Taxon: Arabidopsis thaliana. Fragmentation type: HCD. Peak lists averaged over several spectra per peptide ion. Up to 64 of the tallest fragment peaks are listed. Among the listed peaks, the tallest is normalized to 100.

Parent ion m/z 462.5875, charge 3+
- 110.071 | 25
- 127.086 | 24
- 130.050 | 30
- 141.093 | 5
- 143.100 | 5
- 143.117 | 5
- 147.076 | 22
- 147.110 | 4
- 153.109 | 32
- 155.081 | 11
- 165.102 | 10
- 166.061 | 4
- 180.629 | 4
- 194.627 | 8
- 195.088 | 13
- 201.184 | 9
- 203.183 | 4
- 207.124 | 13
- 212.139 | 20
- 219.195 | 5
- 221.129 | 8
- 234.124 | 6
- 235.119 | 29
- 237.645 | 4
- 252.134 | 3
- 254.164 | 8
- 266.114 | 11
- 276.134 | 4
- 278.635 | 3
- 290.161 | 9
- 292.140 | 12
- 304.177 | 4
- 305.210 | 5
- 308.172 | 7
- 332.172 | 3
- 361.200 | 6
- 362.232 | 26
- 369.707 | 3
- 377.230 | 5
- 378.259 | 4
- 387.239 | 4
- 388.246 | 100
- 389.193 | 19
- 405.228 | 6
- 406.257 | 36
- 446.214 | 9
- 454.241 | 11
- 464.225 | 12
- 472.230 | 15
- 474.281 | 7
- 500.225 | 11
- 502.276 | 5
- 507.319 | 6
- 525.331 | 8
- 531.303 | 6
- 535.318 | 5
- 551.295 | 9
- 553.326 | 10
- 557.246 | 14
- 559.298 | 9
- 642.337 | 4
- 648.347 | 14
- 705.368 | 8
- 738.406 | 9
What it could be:
1. [iTRAQ8plex]-TFQGPPHGIQ (confidence 99%)
Modified residues: an iTRAQ 8-plex tag on the N-terminus
Elemental formula: C56[13C]7H96N17[15N]O17
Monoisotopic mass: 1384.7406 Da
Matched intensity: 33%
Taxon: Arabidopsis thaliana
Order not fixed by the main ion series: H7-I9
Interpreted peaks: b1 406.26; y1-17 130.05; immonium H 110.07; y1 147.08; int. GPPH 389.19; y6 648.35; int. PHG 292.14; y4 454.24; b2 553.33; y5 551.30; b4 738.41; y7 705.37; a2 525.33; int. HGI 308.17; int. PHGI 405.23; b2-18 535.32; int. PPHGI 502.28; whole tag 305.21; a1 378.26; int. GPP 252.13; int. PPH 332.17